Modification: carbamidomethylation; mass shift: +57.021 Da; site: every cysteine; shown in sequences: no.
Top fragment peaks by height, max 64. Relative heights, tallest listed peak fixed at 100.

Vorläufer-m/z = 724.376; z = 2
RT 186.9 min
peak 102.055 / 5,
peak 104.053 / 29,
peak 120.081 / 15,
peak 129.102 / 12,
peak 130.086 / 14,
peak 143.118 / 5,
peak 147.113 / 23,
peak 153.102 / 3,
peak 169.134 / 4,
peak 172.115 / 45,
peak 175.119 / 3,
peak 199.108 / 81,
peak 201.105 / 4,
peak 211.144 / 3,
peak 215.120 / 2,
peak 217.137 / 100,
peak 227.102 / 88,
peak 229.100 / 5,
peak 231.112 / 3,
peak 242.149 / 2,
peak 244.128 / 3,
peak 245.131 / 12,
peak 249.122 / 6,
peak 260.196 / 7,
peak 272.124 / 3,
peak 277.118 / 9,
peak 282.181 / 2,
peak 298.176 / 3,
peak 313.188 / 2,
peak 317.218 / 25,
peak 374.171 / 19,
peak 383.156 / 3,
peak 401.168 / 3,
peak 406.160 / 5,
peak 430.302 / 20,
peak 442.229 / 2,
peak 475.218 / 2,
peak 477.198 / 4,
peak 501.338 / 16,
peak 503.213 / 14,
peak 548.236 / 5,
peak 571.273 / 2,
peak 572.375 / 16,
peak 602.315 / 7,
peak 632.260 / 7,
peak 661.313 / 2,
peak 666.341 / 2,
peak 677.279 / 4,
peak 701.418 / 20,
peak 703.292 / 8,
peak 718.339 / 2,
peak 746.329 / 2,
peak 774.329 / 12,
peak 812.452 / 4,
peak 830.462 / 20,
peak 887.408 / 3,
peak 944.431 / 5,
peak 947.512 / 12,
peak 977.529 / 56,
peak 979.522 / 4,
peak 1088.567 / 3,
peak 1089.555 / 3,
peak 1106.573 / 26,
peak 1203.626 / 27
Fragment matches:
147.113: y1 +K
260.196: y2 +L
317.218: y3 +G
430.302: y4 +L
501.338: y5 +A
572.375: y6 +A
701.418: y7 +E
830.462: y8 +E
977.529: y9 +F
1106.573: y10 +E
1203.626: y11 +P
602.315: y11++
245.131: b2 +ML
129.102: y1-H2O
130.086: y1-NH3
812.452: y8-H2O
1088.567: y10-H2O
217.137: a2
199.108: int PE-CO
211.144: int LP
227.102: int PE
242.149: int ALG
249.122: int EF-CO
272.124: int EAA
277.118: int EF
313.188: int AALG
374.171: int PEF
401.168: int EEAA
406.160: int EFE
477.198: int FEEA
503.213: int PEFE
632.260: int PEFEE
703.292: int PEFEEA
102.055: imm. E
104.053: imm. M
120.081: imm. F
Putative peptide: MLPEFEEAALGLK
Reliability: 99%
Chemical formula: C66H106N14O20S
Calculated mass: 1446.7429 Da
Share of listed intensity explained: 83%
Backbone bonds with an ion: 11 of 12
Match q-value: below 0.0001
From protein: Trigger factor (tig, Q7WK84)
Neutral mass: 1446.737 Da
Residues whose order the peaks leave open: M1-L2

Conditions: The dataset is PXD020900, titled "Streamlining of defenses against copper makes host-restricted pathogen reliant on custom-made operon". Sample origin: Bordetella bronchiseptica. Conditions of this sample: material: cells; medium: Stainer-Scholte medium. Protease used: trypsin. These spectra were measured on Q Exactive.